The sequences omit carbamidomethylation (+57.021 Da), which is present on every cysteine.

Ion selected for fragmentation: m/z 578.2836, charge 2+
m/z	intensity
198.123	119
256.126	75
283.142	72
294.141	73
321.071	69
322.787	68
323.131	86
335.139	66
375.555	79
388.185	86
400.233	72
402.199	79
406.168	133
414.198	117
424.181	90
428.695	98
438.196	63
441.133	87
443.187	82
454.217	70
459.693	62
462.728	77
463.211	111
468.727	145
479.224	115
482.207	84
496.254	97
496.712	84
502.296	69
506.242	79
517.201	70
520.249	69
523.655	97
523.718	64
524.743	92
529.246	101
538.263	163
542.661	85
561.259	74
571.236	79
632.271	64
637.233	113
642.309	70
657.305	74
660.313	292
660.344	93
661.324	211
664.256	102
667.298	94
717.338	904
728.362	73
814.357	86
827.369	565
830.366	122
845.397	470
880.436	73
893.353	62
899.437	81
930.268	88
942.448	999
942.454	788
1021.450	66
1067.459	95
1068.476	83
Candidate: VNPQGPGTEEK
Assignment confidence: almost certain
Chemical formula: C48H78N14O19
Share of listed intensity explained: 38%
Cleavages seen: 5 of 10
Protein's organism: Bos taurus
Residues the ladder does not order: V1-N2, P6-G7, T8-K11
Explained peaks: {"256.126": "internal-PGT", "283.142": "internal-PQG", "294.141": "b3-NH3+", "414.198": "y8-H2O++", "462.728": "y9-H2O++", "463.211": "y9-NH3++", "479.224": "b5-NH3+", "496.254": "b5+", "506.242": "y4+", "538.263": "internal-PQGPGT", "642.309": "y6-H2O+", "660.313": "y6+", "717.338": "y7+", "845.397": "y8+", "942.454": "y9+"}

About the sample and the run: The sample was taken from Bos taurus. Proteins were proteolysed with trypsin. Analysis was carried out on timsTOF Pro.